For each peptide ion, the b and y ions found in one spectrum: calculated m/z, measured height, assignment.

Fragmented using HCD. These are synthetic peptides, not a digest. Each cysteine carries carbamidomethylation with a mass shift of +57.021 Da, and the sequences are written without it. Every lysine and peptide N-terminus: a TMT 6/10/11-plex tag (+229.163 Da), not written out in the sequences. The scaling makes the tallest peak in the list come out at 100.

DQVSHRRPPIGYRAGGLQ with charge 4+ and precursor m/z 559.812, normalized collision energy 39
147.076	100	y1
260.160	6	y2
345.197	74	b1
370.211	6	b7+++
434.912	6	b9+++
472.607	3	b10+++
473.256	53	b2
476.762	12	b6++
480.944	3	y13+++
526.631	9	y14+++
545.969	6	b12+++
554.812	12	b7++
555.641	6	y15+++
564.812	15	y11++
572.324	26	b3
588.664	12	y16+++
601.342	6	y6
631.350	62	y17+++
642.862	9	y12++
659.356	21	b4
659.696	12	b16+++
697.391	12	b17+++
764.405	6	y7
818.449	6	b12++
821.426	29	y8
934.510	6	y9
952.516	3	b6
1031.563	6	y10
1128.616	9	y11

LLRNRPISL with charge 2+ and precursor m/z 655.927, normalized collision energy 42
132.102	25	y1
219.134	40	y2
343.254	100	b1
363.745	15	b4++
429.271	30	y4
441.795	75	b5++
456.338	60	b2
484.804	10	y8++
490.322	20	b6++
546.864	30	b7++
585.372	20	y5
590.380	55	b8++
612.439	25	b3
699.415	25	y6
726.482	35	b4
855.516	10	y7
968.600	5	y8

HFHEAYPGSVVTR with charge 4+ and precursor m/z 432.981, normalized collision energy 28
175.119	13	y1
188.121	3	y3++
237.655	2	y4++
276.167	29	y2
326.182	10	b3++
358.208	5	y7++
367.229	5	b1
375.235	85	y3
390.703	36	b4++
426.222	100	b5++
474.303	17	y4
507.753	59	b6++
514.298	6	b2
556.280	3	b7++
561.336	13	y5
584.790	14	b8++
618.357	8	y6
628.307	3	b9++
651.356	4	b3
715.410	1	y7
780.399	3	b4
851.436	7	b5
1014.500	10	b6

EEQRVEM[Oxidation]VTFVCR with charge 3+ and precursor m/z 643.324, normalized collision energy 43
175.119	100	y1
335.150	18	y2
359.213	47	b1
386.711	44	b4++
434.218	16	y3
436.245	9	b5++
488.255	64	b2
500.767	38	b6++
574.284	10	b7++
581.286	43	y4
616.314	29	b3
623.819	3	b8++
674.342	5	b9++
682.334	34	y5
772.415	2	b4
781.403	21	y6
1000.526	3	b6

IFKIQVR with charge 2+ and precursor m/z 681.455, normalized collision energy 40
175.119	47	y1
274.187	5	y2
343.254	100	b1
402.246	8	y3
480.836	8	b4++
490.323	15	b2
510.332	2	y6++
515.330	9	y4
544.865	32	b5++
594.399	9	b6++
847.581	12	b3
872.588	9	y5
960.665	9	b4
1019.656	32	y6
1088.723	14	b5

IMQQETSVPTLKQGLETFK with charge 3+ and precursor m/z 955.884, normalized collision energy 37
343.254	83	b1
376.276	56	y1
474.295	50	b2
523.344	25	y2
602.353	44	b3
624.392	37	y3
704.932	17	y8++
730.412	29	b4
753.434	25	y4
761.474	15	y9++
859.455	38	b5
860.524	100	y11++
866.518	12	y5
908.026	25	b12++
910.058	12	y12++
923.540	54	y6
953.574	12	y13++
960.502	23	b6
972.055	12	b13++
1000.566	12	b14++
1004.098	13	y14++
1047.534	37	b7
1051.599	21	y7
1057.108	10	b15++
1121.630	8	b16++
1132.649	10	y16++
1146.603	31	b8
1172.153	6	b17++
1262.198	10	y18++
1408.856	8	y8
1720.041	12	y11

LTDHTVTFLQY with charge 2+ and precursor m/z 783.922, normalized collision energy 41
182.081	6	y1
310.140	1	y2
343.254	7	b1
399.221	53	b5++
444.302	5	b2
448.756	6	b6++
499.279	5	b7++
559.329	100	b3
572.814	2	b8++
696.388	31	b4
797.435	14	b5
871.456	5	y7
896.504	5	b6
997.552	3	b7
1144.620	1	b8

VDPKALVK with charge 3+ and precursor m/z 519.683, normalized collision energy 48
329.239	32	b1
330.236	3	y4++
376.276	40	y1
444.266	100	b2
449.792	5	b4++
475.344	20	y2
485.310	10	b5++
508.865	3	y5++
541.318	2	b3
541.852	5	b6++
557.392	33	y6++
588.428	11	y3
659.465	14	y4

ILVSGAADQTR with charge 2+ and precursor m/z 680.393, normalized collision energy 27
175.119	28	y1
276.167	4	y2
343.254	76	b1
404.225	100	y3
456.338	47	b2
519.252	4	y4
555.407	37	b3
590.289	4	y5
642.439	12	b4
661.326	3	y6
699.460	5	b5
718.348	12	y7
770.497	9	b6
805.380	29	y8
841.534	9	b7
904.448	21	y9
956.561	35	b8
1017.532	36	y10
1084.620	4	b9
1185.668	4	b10

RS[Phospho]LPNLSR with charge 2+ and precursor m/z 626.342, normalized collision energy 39
175.119	100	y1
262.151	14	y2
375.235	8	y3
386.271	48	b1
439.228	8	b5++
489.278	4	y4
699.415	42	y6

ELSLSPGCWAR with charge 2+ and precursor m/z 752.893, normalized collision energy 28
175.119	54	y1
246.156	9	y2
359.213	100	b1
432.235	8	y3
472.297	58	b2
559.329	38	b3
649.287	4	y5
672.413	46	b4
746.340	56	y6
759.445	96	b5
833.372	40	y7
913.519	7	b7
946.456	16	y8
1033.488	35	y9
1073.550	14	b8
1146.572	37	y10
1259.629	4	b9
1330.666	8	b10

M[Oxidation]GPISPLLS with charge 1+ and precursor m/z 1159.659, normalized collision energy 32
219.134	2	y2
377.206	32	b1
429.271	28	y4
434.227	22	b2
516.303	11	y5
531.280	4	b3
644.364	60	b4
726.440	9	y7
731.396	100	b5
783.461	18	y8
828.449	3	b6
941.533	44	b7
1054.617	48	b8

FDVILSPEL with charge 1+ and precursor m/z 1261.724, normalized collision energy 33
358.197	8	y3
377.239	9	b1
445.229	3	y4
492.266	83	b2
591.334	93	b3
704.418	100	b4
817.502	73	b5
904.534	52	b6
1130.630	4	b8